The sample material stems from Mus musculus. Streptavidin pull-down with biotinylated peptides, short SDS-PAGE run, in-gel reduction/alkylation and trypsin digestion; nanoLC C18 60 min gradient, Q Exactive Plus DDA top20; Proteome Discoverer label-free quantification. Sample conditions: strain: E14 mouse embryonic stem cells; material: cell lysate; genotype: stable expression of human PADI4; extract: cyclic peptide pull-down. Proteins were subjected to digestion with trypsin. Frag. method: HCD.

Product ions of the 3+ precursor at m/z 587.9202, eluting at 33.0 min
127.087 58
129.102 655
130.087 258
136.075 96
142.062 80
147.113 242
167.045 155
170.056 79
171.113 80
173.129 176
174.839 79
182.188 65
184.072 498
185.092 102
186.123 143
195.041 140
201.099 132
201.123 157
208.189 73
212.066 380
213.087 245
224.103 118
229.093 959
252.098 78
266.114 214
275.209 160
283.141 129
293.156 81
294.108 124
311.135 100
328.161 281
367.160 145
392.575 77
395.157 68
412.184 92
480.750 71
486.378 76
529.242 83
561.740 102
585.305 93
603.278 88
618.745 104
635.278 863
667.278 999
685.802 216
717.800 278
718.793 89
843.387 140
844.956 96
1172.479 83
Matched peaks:
667.278  y10(2+)
229.093  b2
635.278  y10-CH4SO(2+)
129.102  y1-H2O
212.066  b2-NH3
328.161  b3
717.800  y11(2+)
130.087  y1-NH3
213.087  internal-PD
147.113  y1
685.802  y11-CH4SO(2+)
173.129  internal-VT-CO
275.209  y2
201.123  internal-VT
843.387  y6
201.099  a2
618.745  y9(2+)
185.092  internal-PD-CO
311.135  b3-NH3
136.075  imm(Y)
585.305  y4
412.184  b4-NH3
293.156  y4(2+)
Peptide call: NNVTPDMM(+15.99)EEM(+15.99)YKK [tentative]; alternatively NNVTPDM(+15.99)MEEM(+15.99)YKK [tentative]
The peaks do not settle the modification site.
Protein: Large ribosomal subunit protein uL18 (Rpl5, P47962) | Position in protein: 229-242